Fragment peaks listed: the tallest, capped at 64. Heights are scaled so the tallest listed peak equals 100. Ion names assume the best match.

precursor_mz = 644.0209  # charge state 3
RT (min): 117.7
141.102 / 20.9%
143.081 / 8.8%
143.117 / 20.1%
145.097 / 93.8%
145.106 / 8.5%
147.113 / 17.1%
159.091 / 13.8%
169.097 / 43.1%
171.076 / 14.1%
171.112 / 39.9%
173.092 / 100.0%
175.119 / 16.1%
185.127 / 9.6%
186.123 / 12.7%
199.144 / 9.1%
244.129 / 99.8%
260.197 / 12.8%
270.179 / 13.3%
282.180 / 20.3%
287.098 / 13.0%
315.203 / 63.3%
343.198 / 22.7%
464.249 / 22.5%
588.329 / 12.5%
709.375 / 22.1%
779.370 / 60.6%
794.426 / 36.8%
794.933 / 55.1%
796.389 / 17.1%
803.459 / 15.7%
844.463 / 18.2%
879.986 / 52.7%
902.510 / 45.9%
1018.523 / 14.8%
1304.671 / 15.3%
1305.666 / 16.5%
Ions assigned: 147.113 y1, 260.197 y2, 588.329 y5, 1304.671 y12, 709.375 y13++, 794.426 y15++, 173.092 b2, 244.129 b3, 343.198 b4, 145.097 a2, 315.203 a4, 143.081 int. AA, 143.117 int. AV-CO, 171.112 int. AV, 185.127 int. AL, 199.144 int. VV, 270.179 int. AVV, 794.933 y15++ iso1, 1305.666 y12 iso1
Interpretation: TAAVVALTSVDKADEAQLK - 99%
Modified residues: none; Monoisotopic mass: 1929.0419 Da; Error: -0.5 ppm; Backbone bonds with an ion: 8 of 18; Precursor neutral mass: 1929.041 Da; Stretches of unproven order: T1-A2, V5-A6, T8-D14, E15-Q17

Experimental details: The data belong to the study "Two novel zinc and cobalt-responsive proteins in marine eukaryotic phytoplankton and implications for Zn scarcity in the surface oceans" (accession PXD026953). Recorded for this sample: organism: Thalassiosira pseudonana; strain: CCMP1335; material: whole cells; treatment: zinc added (no cobalt); time: log phase; medium: EDTA-buffered trace metal seawater medium. enzyme=trypsin. MS instrument: Q Exactive.